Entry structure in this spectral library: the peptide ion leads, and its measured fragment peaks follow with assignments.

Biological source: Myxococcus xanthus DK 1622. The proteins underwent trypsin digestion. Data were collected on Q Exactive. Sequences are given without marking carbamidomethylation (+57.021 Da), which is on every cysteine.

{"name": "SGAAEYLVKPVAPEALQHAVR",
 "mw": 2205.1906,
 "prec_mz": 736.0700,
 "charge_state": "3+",
 "msms": [[169.097,8,"AP internal"],[169.134,30,"PV-CO internal"],[171.077,22],[175.119,52,"y1"],[183.149,8],[197.129,36,"PV internal"],[199.108,16,"PE-CO internal"],[201.087,22,"AE internal"],[201.123,14],[216.098,96,"b3"],[227.103,22,"PE internal"],[228.170,22,"VK internal"],[229.118,8],[242.150,24,"LQ internal"],[244.129,8],[259.140,12,"a4"],[268.165,37,"PVA internal"],[272.174,13],[274.187,8,"y2"],[277.154,24,"YL internal"],[285.155,13],[287.134,31,"b4"],[298.140,22,"APE internal"],[313.187,14,"ALQ internal"],[343.165,11],[345.225,20,"y3"],[364.150,20,"AEY internal"],[396.261,30,"KPVA internal"],[398.168,16,"b5-H2O"],[406.197,17,"EYL internal"],[416.178,24,"b5"],[435.235,14],[481.243,13],[482.285,39,"y4"],[510.784,79,"y9^2"],[546.302,21,"y10^2"],[563.294,31],[579.242,20,"b6"],[590.303,18],[610.343,44,"y5"],[614.830,53],[644.364,40,"y12^2"],[674.315,15,"b7-H2O"],[679.387,12],[692.318,23,"b7"],[706.381,19],[706.865,57],[707.378,35],[708.410,38,"y13^2"],[723.422,24,"y6"],[763.407,50],[791.390,24,"b8"],[794.464,34,"y7"],[795.457,14],[862.482,43],[896.019,23,"y16^2"],[923.505,21,"y8"],[975.562,13],[1020.558,96,"y9"],[1089.606,24],[1091.600,30,"y10"],[1160.639,17],[1186.641,14,"b12"],[1287.716,100,"y12"]]}
Match probability: 99%

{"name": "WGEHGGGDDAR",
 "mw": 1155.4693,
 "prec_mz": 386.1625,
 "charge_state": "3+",
 "msms": [[84.045,14,"E-H2O immonium"],[84.081,46],[86.097,11],[87.056,5],[88.040,5,"D immonium"],[101.072,5],[102.056,13,"E immonium"],[110.072,47,"H immonium"],[112.087,6,"R-NH3 immonium"],[115.087,4],[129.102,100],[130.066,4],[130.087,12],[132.081,22],[141.102,7],[145.097,11],[147.113,15],[155.081,7],[158.092,4,"y1-NH3"],[159.077,4],[159.092,32,"W immonium"],[169.097,9],[170.060,95],[175.119,17,"y1"],[183.113,6],[195.088,5],[201.123,36],[201.621,4],[216.134,4],[226.118,4],[228.171,8],[229.117,15],[231.097,7],[233.098,16],[234.145,14],[241.082,5],[246.156,63,"y2"],[247.095,14],[259.092,14],[275.605,4],[305.181,5],[306.119,8,"GEH-H2O internal"],[324.131,7,"GEH internal"],[337.182,5],[358.162,5],[361.182,9,"y3"],[384.224,5],[392.671,19,"y8^2"],[402.235,34],[454.762,5],[455.264,6],[473.271,5],[485.702,9,"y10^2"],[519.284,6],[528.287,5],[533.231,4,"y5"],[539.185,4],[552.312,4],[570.324,33],[572.320,6],[590.250,6,"y6"],[647.274,31,"y7"],[698.414,5],[725.245,4]]}
Match probability: 99%

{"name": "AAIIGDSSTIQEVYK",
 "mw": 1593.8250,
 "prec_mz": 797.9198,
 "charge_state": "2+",
 "msms": [[110.072,3],[115.087,4,"a2"],[129.102,9,"y1-H2O"],[130.086,5,"y1-NH3"],[136.076,5,"Y immonium"],[143.082,13,"b2"],[143.118,2,"IG-CO internal"],[147.113,9,"y1"],[157.134,3,"AI-CO internal"],[171.113,3,"IG internal"],[175.119,5],[185.129,4,"AI internal"],[199.180,20,"II-CO internal"],[200.103,3],[211.144,20],[227.176,5,"II internal"],[228.171,7,"a3"],[242.150,4,"IQ internal"],[256.165,100,"b3"],[258.109,3,"QE internal"],[269.124,3],[285.192,5],[286.140,6,"IGD internal"],[287.135,4],[301.129,8],[310.176,15,"y2"],[313.187,11],[341.254,7,"a4"],[357.176,5,"QEV internal"],[369.248,6,"b4"],[371.193,3,"IQE internal"],[373.173,3,"IGDS internal"],[398.277,2],[399.226,3,"IIGD internal"],[409.246,7,"y3"],[414.207,4],[428.214,2],[515.245,2],[525.232,3],[538.287,11,"y4"],[543.239,4],[561.251,2],[649.316,4,"y5-NH3"],[666.345,15,"y5"],[670.339,3,"y12^2"],[779.431,7,"y6"],[780.416,3],[818.357,5],[880.476,9,"y7"],[917.419,4],[931.453,3],[964.473,12],[967.511,14,"y8"],[994.475,3],[1018.520,3],[1030.518,2],[1054.542,18,"y9"],[1063.538,3],[1169.569,16,"y10"],[1181.554,4],[1194.575,3],[1208.577,6,"y11-H2O"],[1226.589,79,"y11"],[1339.674,29,"y12"]]}
Match probability: 99%

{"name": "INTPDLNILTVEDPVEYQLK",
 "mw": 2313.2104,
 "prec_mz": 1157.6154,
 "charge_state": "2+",
 "msms": [[175.120,9],[185.092,7,"PD-CO internal"],[213.087,26,"PD internal"],[216.098,9,"NT internal"],[228.134,37,"b2"],[260.198,11,"y2"],[272.172,10],[282.145,7],[284.123,16],[292.130,7,"YQ internal"],[314.135,7,"TPD internal"],[326.171,31,"PDL internal"],[329.182,17,"b3"],[341.218,7,"LNI internal"],[353.182,7],[371.231,6,"y3-NH3"],[388.254,13,"y3"],[440.213,30,"PDLN internal"],[441.207,8],[467.262,7],[523.251,15,"b5-H2O"],[524.240,8,"b5-NH3"],[525.305,17],[536.274,8],[541.264,13,"b5"],[551.318,29,"y4"],[553.297,36,"PDLNI internal"],[617.298,8,"PVEYQ internal"],[624.320,9],[636.336,21,"b6-H2O"],[637.325,12,"b6-NH3"],[649.359,7],[654.345,19,"b6"],[666.385,13,"PDLNIL internal"],[680.361,25,"y5"],[733.347,8],[734.341,8],[749.416,11],[750.380,12,"b7-H2O"],[751.358,21,"b7-NH3"],[767.424,9],[768.396,10,"b7"],[839.414,19],[863.458,11,"b8-H2O"],[864.449,22,"b8-NH3"],[876.482,100,"y7"],[881.475,16,"b8"],[882.466,8],[952.499,18],[991.507,25,"y8"],[1065.572,10],[1120.552,47,"y9"],[1219.615,39,"y10"],[1228.641,7],[1229.640,7],[1320.668,79,"y11"],[1375.723,11],[1415.731,7,"y12-H2O"],[1433.749,85,"y12"],[1546.839,23,"y13"],[1660.881,26,"y14"],[1773.983,7,"y15"],[1986.068,13],[1987.014,11]]}
Match probability: 99%